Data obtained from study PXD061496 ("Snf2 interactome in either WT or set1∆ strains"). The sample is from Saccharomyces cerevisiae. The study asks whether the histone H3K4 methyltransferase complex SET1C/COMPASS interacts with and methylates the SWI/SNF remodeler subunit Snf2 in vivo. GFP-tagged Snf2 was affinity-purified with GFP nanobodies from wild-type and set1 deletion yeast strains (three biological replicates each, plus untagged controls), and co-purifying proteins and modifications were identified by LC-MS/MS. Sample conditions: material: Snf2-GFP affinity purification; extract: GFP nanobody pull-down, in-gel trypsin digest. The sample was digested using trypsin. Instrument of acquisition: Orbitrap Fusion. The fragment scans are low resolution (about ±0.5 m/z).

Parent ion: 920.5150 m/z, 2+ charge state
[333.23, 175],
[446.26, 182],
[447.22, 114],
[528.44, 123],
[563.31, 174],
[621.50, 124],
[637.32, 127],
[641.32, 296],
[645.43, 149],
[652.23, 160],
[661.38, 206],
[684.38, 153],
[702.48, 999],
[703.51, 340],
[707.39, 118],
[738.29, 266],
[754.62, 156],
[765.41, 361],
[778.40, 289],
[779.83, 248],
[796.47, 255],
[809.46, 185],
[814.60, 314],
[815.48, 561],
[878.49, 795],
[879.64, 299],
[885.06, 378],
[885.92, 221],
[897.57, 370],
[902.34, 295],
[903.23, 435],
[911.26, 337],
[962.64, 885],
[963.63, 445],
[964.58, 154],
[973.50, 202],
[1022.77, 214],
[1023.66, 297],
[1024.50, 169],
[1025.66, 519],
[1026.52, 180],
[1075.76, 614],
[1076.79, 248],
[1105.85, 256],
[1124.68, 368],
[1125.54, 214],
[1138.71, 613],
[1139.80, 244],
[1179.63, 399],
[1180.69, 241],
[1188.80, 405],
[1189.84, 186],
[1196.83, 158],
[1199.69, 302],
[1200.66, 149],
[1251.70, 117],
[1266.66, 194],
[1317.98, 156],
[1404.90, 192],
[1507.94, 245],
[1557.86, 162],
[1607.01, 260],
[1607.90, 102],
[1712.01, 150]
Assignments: 702.48 [y7+]; 962.64 [y9+]; 878.49 [b8+]; 1075.76 [y10+]; 1138.71 [b10+]; 815.48 [y8+]; 1025.66 [b9+]; 963.63 [y9+ isotope]; 1188.80 [y11+]; 765.41 [b7+]; 703.51 [y7+ isotope]; 911.26 [precursor-H2O++]; 879.64 [b8+ isotope]; 1607.01 [b15+]; 1076.79 [y10+ isotope]; 1507.94 [b14+]; 1139.80 [b10+ isotope]; 1266.66 [b12+]; 1404.90 [y13+]; 1189.84 [y11+ isotope]; 446.26 [y4+]; 1026.52 [b9+ isotope]; 333.23 [y3+]; 652.23 [b6+]; 1317.98 [y12+]; 754.62 [b14++]; 684.38 [y7-H2O+]; 1712.01 [y16+]; 645.43 [y6+]
Best hit: KSGYSEIIFLGAQIVSK (confidence 99%)
Elemental formula: C85H138N20O25
Precursor error: +0.7 ppm
Share of listed intensity explained: 56%
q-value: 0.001
Organism: Saccharomyces cerevisiae
Measured neutral mass: 1839.015 Da
Stretches of unproven order: S2-Y4, S16-K17